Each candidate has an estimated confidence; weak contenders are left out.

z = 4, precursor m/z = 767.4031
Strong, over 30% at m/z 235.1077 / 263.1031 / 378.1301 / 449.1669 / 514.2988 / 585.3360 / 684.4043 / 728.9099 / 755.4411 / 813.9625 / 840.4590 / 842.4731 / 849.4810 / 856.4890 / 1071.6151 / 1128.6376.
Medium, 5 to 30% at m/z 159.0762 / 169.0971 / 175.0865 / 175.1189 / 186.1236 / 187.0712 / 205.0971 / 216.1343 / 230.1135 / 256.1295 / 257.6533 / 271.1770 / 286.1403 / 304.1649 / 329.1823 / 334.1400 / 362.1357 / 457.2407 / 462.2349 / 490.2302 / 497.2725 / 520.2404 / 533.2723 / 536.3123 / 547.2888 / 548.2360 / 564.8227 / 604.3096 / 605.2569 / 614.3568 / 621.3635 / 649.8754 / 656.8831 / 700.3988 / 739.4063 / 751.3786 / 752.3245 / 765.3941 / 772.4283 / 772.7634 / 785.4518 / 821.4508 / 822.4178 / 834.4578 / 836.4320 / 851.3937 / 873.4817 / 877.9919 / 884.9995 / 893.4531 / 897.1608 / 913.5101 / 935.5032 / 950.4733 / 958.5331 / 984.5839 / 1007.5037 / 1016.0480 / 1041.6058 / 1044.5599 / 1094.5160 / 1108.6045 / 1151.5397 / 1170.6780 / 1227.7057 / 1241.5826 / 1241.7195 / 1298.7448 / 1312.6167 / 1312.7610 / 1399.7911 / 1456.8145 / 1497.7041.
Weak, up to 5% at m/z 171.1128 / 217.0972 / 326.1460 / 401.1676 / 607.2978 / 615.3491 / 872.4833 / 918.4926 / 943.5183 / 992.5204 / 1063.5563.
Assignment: DFDAVGFVKDFAAGGISAAVSK(cam)TAVAPIER (moderate); alternatively DFDAVGFVK(cam)DFAAGGISAAVSKTAVAPIER (very low)
Measured neutral mass: 3065.583 Da
Interpreted peaks for the leading candidate:
175.1189: y1
304.1649: y2
514.2988: y4
257.6533: y4²⁺
585.3360: y5
684.4043: y6
755.4411: y7
856.4890: y8
1041.6058: y9
1128.6376: y10
564.8227: y10²⁺
1227.7057: y11
614.3568: y11²⁺
1298.7448: y12
649.8754: y12²⁺
1456.8145: y14
728.9099: y14²⁺
785.4518: y15²⁺
813.9625: y16²⁺
842.4731: y17²⁺
877.9919: y18²⁺
913.5101: y19²⁺
1044.5599: y21²⁺
1108.6045: y22²⁺
739.4063: y22³⁺
772.4283: y23³⁺
821.4508: y24³⁺
840.4590: y25³⁺
873.4817: y26³⁺
897.1608: y27³⁺
935.5032: y28³⁺
263.1031: b2
378.1301: b3
449.1669: b4
548.2360: b5
605.2569: b6
752.3245: b7
851.3937: b8
1094.5160: b10
1241.5826: b11
1312.6167: b12
1497.7041: b15
497.2725: y4-NH3
235.1077: a2
520.2404: a5
159.0762: SA internal
169.0971: AP internal
171.1128: AV internal
187.0712: DA internal
205.0971: GF internal
230.1135: SAA internal
286.1403: DAV internal
329.1823: GISA internal
334.1400: FDA internal
462.2349: KDFA internal
772.7634: y23³⁺ 13C

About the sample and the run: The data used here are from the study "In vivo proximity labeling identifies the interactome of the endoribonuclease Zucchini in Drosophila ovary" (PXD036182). In terms of species, the sample is from Drosophila melanogaster. Sample details: material: ovary; genotype: transgenic Zucchini-TurboID; treatment: bait: Zucchini-TurboID; extract: streptavidin-enriched biotinylated peptides. The enzyme used for digestion was trypsin. These are HCD spectra acquired on Orbitrap Eclipse.